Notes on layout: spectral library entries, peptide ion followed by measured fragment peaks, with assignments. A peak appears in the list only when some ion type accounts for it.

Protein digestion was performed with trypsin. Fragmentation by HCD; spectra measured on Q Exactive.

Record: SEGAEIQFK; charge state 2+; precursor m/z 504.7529
84.045,18.7 (imm(E-H2O))|84.081,24.1 (imm(K-NH3))|86.097,100.0 (imm(L/I))|101.071,21.6 (imm(Q))|102.055,17.8 (imm(E))|
120.080,27.2 (imm(F))|129.102,26.1 (y1-H2O)|130.086,10.4 (y1-NH3)|147.112,19.2 (y1)|189.086,80.4 (a2)|
199.070,6.9 (b2-H2O)|217.081,48.9 (b2)|258.106,7.2 (internal EGA)|274.102,14.4 (b3)|276.167,4.9 (y2-H2O)|
294.179,12.2 (y2)|371.190,9.3 (internal EIQ)|405.216,7.2 (y3-NH3)|422.240,9.8 (y3)|535.326,9.3 (y4)|
664.364,15.4 (y5)|735.402,7.3 (y6)|792.421,69.6 (y7)
Certainty: almost certain, 99%

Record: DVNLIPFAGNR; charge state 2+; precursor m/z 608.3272
86.097,37.2 (imm(L/I))|87.056,4.6 (imm(N))|88.040,1.8 (a1)|120.080,8.2 (imm(F))|175.118,7.7 (y1)|
187.107,11.3 (a2)|199.180,2.1 (internal LI-CO)|200.138,6.1 (internal NL-CO)|215.102,9.3 (b2)|227.174,1.4 (internal LI)|
228.133,9.1 (internal NL)|329.144,48.4 (b3)|331.174,2.1 (y6++)|341.216,4.4 (internal NLI)|414.233,9.2 (a4)|
442.227,31.7 (b4)|555.310,3.1 (b5)|564.286,2.6 (y5)|644.313,3.2 (y6-NH3)|661.338,100.0 (y6)|
774.424,14.3 (y7)|1001.552,3.6 (y9)
Certainty: almost certain, 99%

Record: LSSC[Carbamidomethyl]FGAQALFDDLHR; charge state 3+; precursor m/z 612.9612
129.066,6.9 (internal GA)|133.042,10.2 (imm(C(cam)))|157.133,33.8 (internal AL-CO)|173.128,51.7 (a2)|175.118,35.9 (y1)|
183.112,8.5 (b2-H2O)|185.128,17.8 (internal AL)|200.102,6.7 (internal AQ)|201.122,36.2 (b2)|248.069,13.3 (internal SC[Carbamidomethyl])|
257.123,10.8 (internal GAQ)|270.142,8.0 (b3-H2O)|312.177,12.4 (y2)|328.159,8.7 (y5++)|365.126,5.9 (internal C[Carbamidomethyl]FG)|
401.694,7.2 (y6++)|404.190,5.8 (internal FGAQ)|425.260,23.4 (y3)|458.233,6.2 (y7++)|540.288,23.5 (y4)|
548.778,6.3 (y9-H2O++)|549.271,8.9 (y9-NH3++)|621.812,12.4 (y11++)|655.312,42.6 (y5)|695.345,20.2 (y12++)|
723.307,5.9 (b7)|775.367,10.6 (y13++)|802.379,100.0 (y6)|818.880,10.7 (y14++)|851.372,6.2 (b8)|
862.391,9.7 (y15++)|915.462,48.3 (y7)|922.406,6.2 (b9)|986.499,45.8 (y8)|1097.539,6.8 (y9-NH3)|
1114.559,16.7 (y9)|1185.591,6.5 (y10)|1242.620,18.2 (y11)|1389.671,6.8 (y12)
Certainty: almost certain, 99%